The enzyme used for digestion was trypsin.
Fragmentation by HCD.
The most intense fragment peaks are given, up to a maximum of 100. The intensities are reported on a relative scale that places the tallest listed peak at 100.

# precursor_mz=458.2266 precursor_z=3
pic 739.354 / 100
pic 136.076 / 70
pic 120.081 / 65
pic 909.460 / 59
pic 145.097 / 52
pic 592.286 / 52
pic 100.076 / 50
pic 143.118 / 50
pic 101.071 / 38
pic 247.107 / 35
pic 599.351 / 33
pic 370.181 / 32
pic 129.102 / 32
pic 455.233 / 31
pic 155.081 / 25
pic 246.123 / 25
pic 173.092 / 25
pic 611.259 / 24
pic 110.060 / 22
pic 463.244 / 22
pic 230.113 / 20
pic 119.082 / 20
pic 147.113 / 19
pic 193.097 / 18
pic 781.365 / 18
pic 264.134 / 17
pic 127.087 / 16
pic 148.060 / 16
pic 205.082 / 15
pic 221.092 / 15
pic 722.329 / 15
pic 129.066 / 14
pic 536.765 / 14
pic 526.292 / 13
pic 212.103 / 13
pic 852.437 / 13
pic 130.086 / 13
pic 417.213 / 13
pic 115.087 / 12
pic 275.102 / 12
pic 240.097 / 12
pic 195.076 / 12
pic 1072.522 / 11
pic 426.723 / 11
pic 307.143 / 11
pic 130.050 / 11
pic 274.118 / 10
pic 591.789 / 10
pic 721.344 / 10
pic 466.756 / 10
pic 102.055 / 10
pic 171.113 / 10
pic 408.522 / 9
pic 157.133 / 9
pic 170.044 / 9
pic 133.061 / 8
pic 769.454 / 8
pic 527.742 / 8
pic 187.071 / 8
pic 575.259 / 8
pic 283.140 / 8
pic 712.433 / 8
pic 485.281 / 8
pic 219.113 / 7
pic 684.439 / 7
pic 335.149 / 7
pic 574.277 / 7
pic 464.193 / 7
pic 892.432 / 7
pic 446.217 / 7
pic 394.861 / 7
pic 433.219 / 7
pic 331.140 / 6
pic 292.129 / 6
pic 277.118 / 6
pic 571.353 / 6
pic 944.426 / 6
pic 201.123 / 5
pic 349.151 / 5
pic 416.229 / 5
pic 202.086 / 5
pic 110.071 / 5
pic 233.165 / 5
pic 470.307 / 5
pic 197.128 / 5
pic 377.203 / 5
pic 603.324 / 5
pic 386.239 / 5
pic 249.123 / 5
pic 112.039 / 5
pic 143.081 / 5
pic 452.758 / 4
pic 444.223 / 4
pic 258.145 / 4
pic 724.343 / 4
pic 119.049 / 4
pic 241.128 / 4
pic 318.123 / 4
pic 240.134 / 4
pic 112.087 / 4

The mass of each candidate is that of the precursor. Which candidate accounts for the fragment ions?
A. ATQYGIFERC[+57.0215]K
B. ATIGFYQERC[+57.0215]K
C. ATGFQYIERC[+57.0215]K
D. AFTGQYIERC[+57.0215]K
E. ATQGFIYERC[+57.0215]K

Candidate A, ATQYGIFERC[+57.0215]K.

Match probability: 99%
Identified fragments: 147.113 -> y1 | 307.143 -> y2 | 463.244 -> y3 | 592.286 -> y4 | 739.354 -> y5 | 370.181 -> y5(2+) | 852.437 -> y6 | 426.723 -> y6(2+) | 909.460 -> y7 | 455.233 -> y7(2+) | 1072.522 -> y8 | 536.765 -> y8(2+) | 173.092 -> b2 | 129.102 -> y1-H2O | 130.086 -> y1-NH3 | 446.217 -> y3-NH3 | 574.277 -> y4-H2O | 575.259 -> y4-NH3 | 721.344 -> y5-H2O | 722.329 -> y5-NH3 | 591.789 -> y9-H2O(2+) | 155.081 -> b2-H2O | 283.140 -> b3-H2O | 145.097 -> a2 | 143.118 -> internal-GI-CO | 171.113 -> internal-GI | 193.097 -> internal-YG-CO | 212.103 -> internal-TQ-H2O | 221.092 -> internal-YG | 230.113 -> internal-TQ | 249.123 -> internal-FE-CO | 264.134 -> internal-QY-CO | 277.118 -> internal-FE | 292.129 -> internal-QY | 349.151 -> internal-QYG | 433.219 -> internal-FER | 101.071 -> immonium Q | 102.055 -> immonium E | 112.087 -> immonium R-NH3 | 120.081 -> immonium F | 136.076 -> immonium Y
Apparently also in the isolation window: TRIVELGE [z=2] - 148.060 -> y1 | 205.082 -> y2 | 470.307 -> b4 | 599.351 -> b5 | 712.433 -> b6 | 769.454 -> b7